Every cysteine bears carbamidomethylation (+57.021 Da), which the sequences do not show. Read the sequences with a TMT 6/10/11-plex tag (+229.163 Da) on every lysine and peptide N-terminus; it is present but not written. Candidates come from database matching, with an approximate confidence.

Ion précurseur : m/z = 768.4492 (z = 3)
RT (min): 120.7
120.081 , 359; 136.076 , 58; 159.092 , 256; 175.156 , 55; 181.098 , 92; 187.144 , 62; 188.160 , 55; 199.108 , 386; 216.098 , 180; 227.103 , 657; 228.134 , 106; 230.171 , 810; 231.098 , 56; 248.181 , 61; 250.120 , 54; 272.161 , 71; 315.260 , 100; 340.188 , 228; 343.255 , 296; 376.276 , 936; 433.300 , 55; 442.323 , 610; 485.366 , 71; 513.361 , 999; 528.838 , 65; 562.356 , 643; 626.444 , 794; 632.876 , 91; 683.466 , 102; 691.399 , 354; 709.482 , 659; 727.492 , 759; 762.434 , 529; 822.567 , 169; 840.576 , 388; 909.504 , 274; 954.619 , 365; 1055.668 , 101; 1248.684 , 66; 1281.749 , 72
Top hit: LVAITLNTPELFAEWK
ID confidence: 0.99
PTMs: only the fixed ones
Elemental formula: C104[13C]8H177N21[15N]2O28
Theoretical neutral mass: 2302.3343 Da
Precursor error: -3.7 ppm
Bond coverage: 13 of 15
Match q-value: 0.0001
Protein: Aspartate aminotransferase (got1, Q7ZUW8)
Observed mass: 2302.326 Da
Order taken from the database: P9-L11
Ion assignments: 120.081: Imm-F | 159.092: Imm-W | 181.098: internal TP-H2O | 199.108: internal TP | 216.098: internal NT | 227.103: internal PE | 228.134: internal LN | 230.171: tag ion | 315.260: a1+ | 340.188: internal PEL | 343.255: b1+ | 376.276: y1+ | 442.323: b2+ | 485.366: a3+ | 513.361: b3+ | 562.356: y2+ | 626.444: b4+ | 691.399: y3+ | 709.482: b5-H2O+ | 727.492: b5+ | 762.434: y4+ | 822.567: b6-H2O+ | 840.576: b6+ | 909.504: y5+ | 954.619: b7+ | 1055.668: b8+ | 1248.684: y8+

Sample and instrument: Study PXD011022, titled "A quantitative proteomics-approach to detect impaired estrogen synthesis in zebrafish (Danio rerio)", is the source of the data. Sampled organism(s): Danio rerio. Zebrafish were exposed for 21 days to the aromatase inhibitor fadrozole at 0, 0.1, 1 and 10 µg/L in a fish short-term reproduction assay to link aromatase inhibition with reproductive effects. Liver and gonad proteomes of each sex were quantified by TMT-6plex, with the dose groups and replicates pooled into one multiplexed run per tissue. Sample details: material: liver; time: 21 days exposure. The digestion used trypsin. Which instrument? Q Exactive.